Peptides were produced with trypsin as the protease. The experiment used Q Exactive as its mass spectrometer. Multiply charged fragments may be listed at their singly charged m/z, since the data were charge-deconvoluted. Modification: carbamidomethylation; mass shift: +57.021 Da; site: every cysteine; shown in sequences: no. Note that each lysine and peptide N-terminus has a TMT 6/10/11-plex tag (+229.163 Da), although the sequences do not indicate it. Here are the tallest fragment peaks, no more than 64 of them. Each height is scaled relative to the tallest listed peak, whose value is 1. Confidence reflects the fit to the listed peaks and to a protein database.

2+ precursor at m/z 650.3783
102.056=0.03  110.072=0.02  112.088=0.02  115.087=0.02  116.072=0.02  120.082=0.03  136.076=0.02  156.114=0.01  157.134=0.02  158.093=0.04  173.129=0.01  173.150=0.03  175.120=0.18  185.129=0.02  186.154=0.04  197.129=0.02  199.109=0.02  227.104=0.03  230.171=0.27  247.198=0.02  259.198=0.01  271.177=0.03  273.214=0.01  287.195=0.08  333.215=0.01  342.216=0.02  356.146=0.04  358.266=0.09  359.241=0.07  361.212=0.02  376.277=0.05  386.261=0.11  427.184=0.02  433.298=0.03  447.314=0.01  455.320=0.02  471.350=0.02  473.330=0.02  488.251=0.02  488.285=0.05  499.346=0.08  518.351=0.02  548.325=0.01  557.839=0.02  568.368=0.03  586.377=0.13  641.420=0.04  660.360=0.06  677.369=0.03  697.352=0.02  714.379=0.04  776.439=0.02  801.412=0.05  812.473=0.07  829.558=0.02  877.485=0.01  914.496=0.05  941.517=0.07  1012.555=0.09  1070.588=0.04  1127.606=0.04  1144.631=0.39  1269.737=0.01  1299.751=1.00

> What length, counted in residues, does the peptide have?
Residues: 10.

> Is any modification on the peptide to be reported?
The answer is no.

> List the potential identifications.
GVISPEEAIR
Reliability: 99%

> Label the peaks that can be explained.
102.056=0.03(imm E)  110.072=0.02(n/a)  112.088=0.02(imm R-NH3)  115.087=0.02(n/a)  116.072=0.02(n/a)  120.082=0.03(n/a)  136.076=0.02(n/a)  156.114=0.01(n/a)  157.134=0.02(n/a)  158.093=0.04(y1-NH3)  173.129=0.01(n/a)  173.150=0.03(n/a)  175.120=0.18(y1)  185.129=0.02(n/a)  186.154=0.04(n/a)  197.129=0.02(n/a)  199.109=0.02(n/a)  227.104=0.03(n/a)  230.171=0.27(intact tag)  247.198=0.02(n/a)  259.198=0.01(a1)  271.177=0.03(y2-NH3)  273.214=0.01(n/a)  287.195=0.08(b1)  333.215=0.01(n/a)  342.216=0.02(y3-NH3)  356.146=0.04(int PEE)  358.266=0.09(a2)  359.241=0.07(y3)  361.212=0.02(n/a)  376.277=0.05(n/a)  386.261=0.11(b2)  427.184=0.02(int PEEA)  433.298=0.03(n/a)  447.314=0.01(n/a)  455.320=0.02(n/a)  471.350=0.02(a3)  473.330=0.02(n/a)  488.251=0.02(n/a)  488.285=0.05(y4)  499.346=0.08(b3)  518.351=0.02(n/a)  548.325=0.01(n/a)  557.839=0.02(n/a)  568.368=0.03(b4-H2O)  586.377=0.13(b4)  641.420=0.04(n/a)  660.360=0.06(n/a)  677.369=0.03(n/a)  697.352=0.02(y6-NH3)  714.379=0.04(y6)  776.439=0.02(n/a)  801.412=0.05(y7)  812.473=0.07(b6)  829.558=0.02(n/a)  877.485=0.01(n/a)  914.496=0.05(y8)  941.517=0.07(b7)  1012.555=0.09(b8)  1070.588=0.04(n/a)  1127.606=0.04(n/a)  1144.631=0.39(n/a)  1269.737=0.01(n/a)  1299.751=1.00(prec)

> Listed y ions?
y1, y3, y4, y6, y7 and y8.

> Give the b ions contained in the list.
b1, b2, b3, b4, b6, b7 and b8.